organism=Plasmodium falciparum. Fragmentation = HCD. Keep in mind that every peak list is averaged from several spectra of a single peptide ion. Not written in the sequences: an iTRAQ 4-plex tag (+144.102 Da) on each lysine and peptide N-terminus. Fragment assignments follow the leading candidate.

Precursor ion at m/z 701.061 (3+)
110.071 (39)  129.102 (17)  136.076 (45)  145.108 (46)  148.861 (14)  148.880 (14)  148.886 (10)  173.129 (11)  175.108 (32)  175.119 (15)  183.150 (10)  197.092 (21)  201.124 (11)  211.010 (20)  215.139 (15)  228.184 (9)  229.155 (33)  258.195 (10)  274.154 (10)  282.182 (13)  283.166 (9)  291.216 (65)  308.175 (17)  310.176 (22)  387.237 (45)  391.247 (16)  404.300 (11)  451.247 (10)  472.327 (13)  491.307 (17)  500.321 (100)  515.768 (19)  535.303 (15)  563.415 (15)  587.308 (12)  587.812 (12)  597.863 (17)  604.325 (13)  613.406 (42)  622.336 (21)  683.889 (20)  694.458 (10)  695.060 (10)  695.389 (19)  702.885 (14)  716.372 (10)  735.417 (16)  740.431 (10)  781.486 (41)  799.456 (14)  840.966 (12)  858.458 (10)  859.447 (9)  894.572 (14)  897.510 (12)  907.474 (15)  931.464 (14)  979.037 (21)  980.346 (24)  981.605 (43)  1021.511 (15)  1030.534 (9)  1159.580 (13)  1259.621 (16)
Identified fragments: 291.216: y1 | 563.415: y2 | 694.458: y3 | 781.486: y4 | 391.247: y4^2+ | 894.572: y5 | 981.605: y6 | 491.307: y6^2+ | 597.863: y8^2+ | 683.889: y10^2+ | 740.431: y11^2+ | 840.966: y13^2+ | 897.510: y14^2+ | 308.175: b1 | 535.303: b3 | 622.336: b4 | 735.417: b5 | 907.474: b7 | 1021.511: b8 | 604.325: b4-18 | 695.060: p-18^3+ | 695.389: p-17^3+ | 136.076: imm. Y | 145.108: intact tag
Call: YLNSIGDNVSISMKK
Assignment confidence: 99%
Other candidates: none in contention
Modified residues: only the fixed ones
Formula: C84[13C]9H157N22[15N]3O27S
Calculated mass: 2100.1614 Da
Protein's organism: Plasmodium falciparum